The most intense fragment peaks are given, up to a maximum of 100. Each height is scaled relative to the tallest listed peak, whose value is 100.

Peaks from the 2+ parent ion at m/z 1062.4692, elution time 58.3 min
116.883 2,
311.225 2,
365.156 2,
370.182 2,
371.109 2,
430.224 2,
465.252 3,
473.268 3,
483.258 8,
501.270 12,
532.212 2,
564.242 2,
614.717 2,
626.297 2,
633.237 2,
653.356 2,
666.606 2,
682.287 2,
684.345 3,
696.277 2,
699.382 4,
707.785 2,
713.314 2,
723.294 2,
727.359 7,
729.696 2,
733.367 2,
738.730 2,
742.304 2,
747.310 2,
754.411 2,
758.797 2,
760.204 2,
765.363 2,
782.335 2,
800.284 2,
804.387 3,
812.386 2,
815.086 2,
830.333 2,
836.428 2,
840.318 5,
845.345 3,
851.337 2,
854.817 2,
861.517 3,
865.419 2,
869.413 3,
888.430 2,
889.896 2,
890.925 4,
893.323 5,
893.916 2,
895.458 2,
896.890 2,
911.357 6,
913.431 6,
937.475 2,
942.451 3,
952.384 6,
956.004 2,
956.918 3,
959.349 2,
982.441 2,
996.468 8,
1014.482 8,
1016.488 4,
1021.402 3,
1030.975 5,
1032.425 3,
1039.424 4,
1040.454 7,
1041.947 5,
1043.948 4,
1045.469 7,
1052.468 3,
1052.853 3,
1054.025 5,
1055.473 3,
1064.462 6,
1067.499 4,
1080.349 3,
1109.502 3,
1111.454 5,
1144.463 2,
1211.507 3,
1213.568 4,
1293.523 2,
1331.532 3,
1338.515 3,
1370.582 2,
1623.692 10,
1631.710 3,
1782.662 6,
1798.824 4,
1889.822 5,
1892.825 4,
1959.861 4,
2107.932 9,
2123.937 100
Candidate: ISQTAPEWTAQAM(+15.99)EAQM(+15.99)AQ [0.99]
Mods: oxidation on M13 and oxidation on M17 | Formula: C88H138N24O33S2 | Monoisotopic mass: 2122.9300 Da | Backbone bonds with an ion: 11 of 18 | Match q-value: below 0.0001 | Protein: COP9 signalosome complex subunit 4 (COPS4, Q9BT78) | Position in protein: 388-406
Matched peaks: [(365.156, "y3"), (430.224, "b4"), (473.268, "a5"), (483.258, "b5-H2O"), (501.270, "b5"), (564.242, "y5"), (727.359, "b7"), (840.318, "y7"), (911.357, "y8"), (913.431, "b8"), (996.468, "b9-H2O"), (1014.482, "b9"), (1021.402, "y9-H2O"), (1039.424, "y9"), (1067.499, "b10-H2O"), (1211.507, "y11"), (1213.568, "b11"), (1623.692, "y14"), (1631.710, "b15"), (1889.822, "b17-NH3"), (1959.861, "b18-H2O"), (2123.937, "parent")]

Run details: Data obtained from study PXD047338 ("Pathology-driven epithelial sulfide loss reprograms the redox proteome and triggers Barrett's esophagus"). This one is from Homo sapiens. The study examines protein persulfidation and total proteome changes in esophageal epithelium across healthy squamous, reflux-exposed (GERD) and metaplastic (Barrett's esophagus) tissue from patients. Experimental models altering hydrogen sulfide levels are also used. Recorded for this sample: material: esophageal biopsy. Protein cleavage by trypsin. Instrument = timsTOF Pro 2.